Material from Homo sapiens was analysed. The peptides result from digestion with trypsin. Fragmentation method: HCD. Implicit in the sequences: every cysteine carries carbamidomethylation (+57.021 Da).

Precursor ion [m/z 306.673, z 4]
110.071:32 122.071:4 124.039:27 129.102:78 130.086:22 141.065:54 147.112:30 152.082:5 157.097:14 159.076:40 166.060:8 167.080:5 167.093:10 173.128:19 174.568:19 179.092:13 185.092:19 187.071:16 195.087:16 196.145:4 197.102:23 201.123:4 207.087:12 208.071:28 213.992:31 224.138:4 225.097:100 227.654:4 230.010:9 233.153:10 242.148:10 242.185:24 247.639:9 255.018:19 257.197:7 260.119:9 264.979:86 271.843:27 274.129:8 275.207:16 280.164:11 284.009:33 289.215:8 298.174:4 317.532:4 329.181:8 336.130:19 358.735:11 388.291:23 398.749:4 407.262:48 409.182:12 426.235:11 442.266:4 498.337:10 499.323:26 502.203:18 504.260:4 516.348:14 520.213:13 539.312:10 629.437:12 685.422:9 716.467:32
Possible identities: {"GQ[Deamidated]SHPSLQLKK": 0.99}
Mods: deamidation on Q2
Elemental formula: C53H90N16O17
Share of listed intensity explained: 41%
Cleavages seen: 9 of 10
From protein: Interleukin-37 (IL37, Q9NZH6)
Species: Homo sapiens
Measured neutral mass: 1222.663 Da
Residues whose order the peaks leave open: G1-Q2
Fragment ions: 129.10: y1-H2O+ | 407.26: y7++ | 159.08: a2+ | 110.07: imm(H) | 716.47: y6+ | 147.11: y1+ | 271.84: y7+++ | 499.32: y4-NH3+ | 388.29: y3+ | 130.09: y1-NH3+ | 275.21: y2+ | 187.07: b2+ | 516.35: y4+ | 629.44: y5+ | 409.18: int(SHPS) | 426.24: int(PSLQ) | 358.74: y6++ | 280.16: int(PSL-H2O) | 498.34: y4-H2O+ | 329.18: int(SLQ) | 257.20: y2-H2O+ | 442.27: int(SLQL) | 298.17: int(PSL) | 398.75: y7-NH3++ | 317.53: y8+++